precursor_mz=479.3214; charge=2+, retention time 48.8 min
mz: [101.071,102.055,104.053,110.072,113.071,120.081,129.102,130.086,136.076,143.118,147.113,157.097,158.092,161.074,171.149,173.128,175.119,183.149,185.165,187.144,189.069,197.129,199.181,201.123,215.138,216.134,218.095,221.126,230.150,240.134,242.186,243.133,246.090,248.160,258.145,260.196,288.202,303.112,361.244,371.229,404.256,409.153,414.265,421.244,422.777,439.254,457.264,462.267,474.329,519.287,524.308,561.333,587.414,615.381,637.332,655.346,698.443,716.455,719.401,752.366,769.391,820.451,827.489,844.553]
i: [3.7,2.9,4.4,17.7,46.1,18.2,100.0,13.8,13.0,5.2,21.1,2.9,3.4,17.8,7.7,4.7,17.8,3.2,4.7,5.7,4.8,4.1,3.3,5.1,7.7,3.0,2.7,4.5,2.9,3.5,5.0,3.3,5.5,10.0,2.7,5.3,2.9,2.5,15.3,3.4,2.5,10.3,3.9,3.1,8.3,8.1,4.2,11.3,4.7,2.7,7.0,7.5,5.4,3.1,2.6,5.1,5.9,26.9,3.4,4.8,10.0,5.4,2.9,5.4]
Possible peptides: {"LKEILTLK": 0.65, "LKEILTIK": 0.30}
Neutral mass: 956.628 Da
Matched peaks (best match):
- 102.055: imm. E
- 129.102: y1-H2O
- 130.086: y1-NH3
- 147.113: y1
- 242.186: b2
- 260.196: y2
- 361.244: y3
- 371.229: b3
- 414.265: y7-NH3^2
- 422.777: y7^2
- 457.264: int EILT
- 474.329: y4
- 587.414: y5
- 698.443: b6
- 716.455: y6
- 844.553: y7
Probable co-eluting peptide: GMNMYLTK (2+, m/z 479.23): b2 189.069, y2 248.160, b3 303.112, y4 524.308, y5 655.346, y6 769.391

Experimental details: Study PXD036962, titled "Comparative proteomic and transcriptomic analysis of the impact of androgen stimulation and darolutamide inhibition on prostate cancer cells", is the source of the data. The biological source of the sample is Homo sapiens. Recorded for this sample: strain: VCaP; material: prostate cancer cell line. Proteolytic enzyme: trypsin. The fragmentation method was HCD, and the measurements were made on Q Exactive Plus.